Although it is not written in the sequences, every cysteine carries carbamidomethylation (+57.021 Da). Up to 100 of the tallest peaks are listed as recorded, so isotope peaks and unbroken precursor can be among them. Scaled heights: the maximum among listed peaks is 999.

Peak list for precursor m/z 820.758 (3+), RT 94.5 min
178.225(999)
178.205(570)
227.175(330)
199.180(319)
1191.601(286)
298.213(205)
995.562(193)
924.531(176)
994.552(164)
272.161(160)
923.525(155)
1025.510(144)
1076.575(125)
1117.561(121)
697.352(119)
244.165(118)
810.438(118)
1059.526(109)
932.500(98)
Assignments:
  244.165 y2 +PK
  1076.575 y8
  1191.601 y9 +D
  1117.561 y19²⁺
  227.175 b2 +LL
  298.213 b3 +A
  199.180 a2
Proposed sequence: LLALGQGAWDMIDSQVFK(+114.04)EPK [0.85]
Modifications: a diglycine remnant of ubiquitin on K18
Monoisotopic mass: 2459.2519 Da
Share of listed intensity explained: 33%
Bonds covered: 5 of 20
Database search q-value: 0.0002
Organism: Homo sapiens
Observed mass: 2459.252 Da
Residues the ladder does not order: L4-I12, S14-E19, P20-K21

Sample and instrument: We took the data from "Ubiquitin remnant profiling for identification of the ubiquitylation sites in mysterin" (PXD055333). Organism of origin: Homo sapiens. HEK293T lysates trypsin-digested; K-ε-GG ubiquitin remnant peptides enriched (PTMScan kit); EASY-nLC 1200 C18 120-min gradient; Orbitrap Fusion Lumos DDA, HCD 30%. Sample conditions: strain: HEK293T; material: cells; genotype: mysterin RING finger and ATPase mutant (H4014N/K2426A/K2775A) overexpression; extract: K-ε-GG ubiquitin remnant peptide enrichment. Proteins were proteolysed with trypsin. Note that the data were acquired on Orbitrap Fusion Lumos with HCD fragmentation.